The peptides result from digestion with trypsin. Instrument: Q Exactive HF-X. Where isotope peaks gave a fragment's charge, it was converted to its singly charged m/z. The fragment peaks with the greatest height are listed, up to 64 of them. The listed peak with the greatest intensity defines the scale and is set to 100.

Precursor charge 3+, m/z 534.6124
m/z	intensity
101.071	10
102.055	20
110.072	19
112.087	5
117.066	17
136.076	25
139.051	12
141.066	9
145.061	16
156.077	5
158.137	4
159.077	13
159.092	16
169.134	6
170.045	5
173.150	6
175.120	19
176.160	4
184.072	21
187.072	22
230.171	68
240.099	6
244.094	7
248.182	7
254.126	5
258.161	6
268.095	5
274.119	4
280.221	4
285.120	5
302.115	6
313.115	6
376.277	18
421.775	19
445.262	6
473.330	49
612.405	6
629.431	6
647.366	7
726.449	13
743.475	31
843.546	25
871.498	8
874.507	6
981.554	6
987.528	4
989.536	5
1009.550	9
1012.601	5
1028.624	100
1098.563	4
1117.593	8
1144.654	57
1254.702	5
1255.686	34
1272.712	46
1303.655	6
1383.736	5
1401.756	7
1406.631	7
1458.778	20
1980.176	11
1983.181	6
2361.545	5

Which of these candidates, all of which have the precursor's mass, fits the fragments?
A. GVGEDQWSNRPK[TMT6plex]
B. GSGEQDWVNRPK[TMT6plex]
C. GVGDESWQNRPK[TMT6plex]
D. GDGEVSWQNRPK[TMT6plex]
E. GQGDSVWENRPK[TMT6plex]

GSGEQDWVNRPK[TMT6plex], option B. Totals of matched b and y ions: 5 for A, 7 for B, 5 for C, 5 for D and 4 for E.

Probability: 99%
Peak identities:
101.07  imm(Q)
102.06  imm(E)
112.09  imm(R-NH3)
117.07  a2
145.06  b2
159.09  imm(W)
184.07  b3-H2O
230.17  intact tag
313.12  b4-H2O
376.28  y1
421.78  y5++
473.33  y2
612.41  y3-NH3
629.43  y3
726.45  y4-NH3
743.48  y4
1028.62  y6
1383.74  y9-NH3